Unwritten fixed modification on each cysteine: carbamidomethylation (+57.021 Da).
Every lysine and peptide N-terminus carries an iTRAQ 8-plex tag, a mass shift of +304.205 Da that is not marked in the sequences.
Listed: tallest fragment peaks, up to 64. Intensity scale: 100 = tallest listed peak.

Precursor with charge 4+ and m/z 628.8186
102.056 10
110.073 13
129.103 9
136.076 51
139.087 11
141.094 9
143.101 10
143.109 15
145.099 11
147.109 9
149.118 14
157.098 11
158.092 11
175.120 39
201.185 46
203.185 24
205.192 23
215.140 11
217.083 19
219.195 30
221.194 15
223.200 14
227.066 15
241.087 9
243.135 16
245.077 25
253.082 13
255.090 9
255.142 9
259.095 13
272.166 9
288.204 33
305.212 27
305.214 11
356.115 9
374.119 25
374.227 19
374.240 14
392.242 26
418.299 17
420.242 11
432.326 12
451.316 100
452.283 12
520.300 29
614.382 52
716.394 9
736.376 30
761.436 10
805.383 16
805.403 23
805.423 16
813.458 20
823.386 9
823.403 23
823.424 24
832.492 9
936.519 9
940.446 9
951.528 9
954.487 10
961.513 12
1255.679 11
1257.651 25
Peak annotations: immonium E (102.056) | immonium Y (136.076) | cleaved tag (305.212) | int. EDE (374.119) | b(1) (392.242) | y(1) (451.316) | b(2) (520.300) | y(2) (614.382) | b(4) (736.376) | y(3) (761.436) | b(5)-H2O (805.403) | b(5) (823.403) | y(4) (832.492) | y(5) (961.513)
Candidates, best first:
1. SQTDSLEDEEIEAFYK - 99%
Mods: only the fixed ones
Precursor mass error: -1.0 ppm
Intensity explained: 36%
Neutral mass: 2511.245 Da

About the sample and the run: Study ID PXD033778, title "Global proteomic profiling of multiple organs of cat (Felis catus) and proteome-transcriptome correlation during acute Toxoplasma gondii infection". Sampled organism(s): Felis catus. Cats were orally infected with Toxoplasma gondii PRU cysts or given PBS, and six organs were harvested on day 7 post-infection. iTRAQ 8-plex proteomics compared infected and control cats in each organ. Sample details: time: 7 days post-infection. Digestion was done with trypsin. The instrument in this experiment was TripleTOF 5600.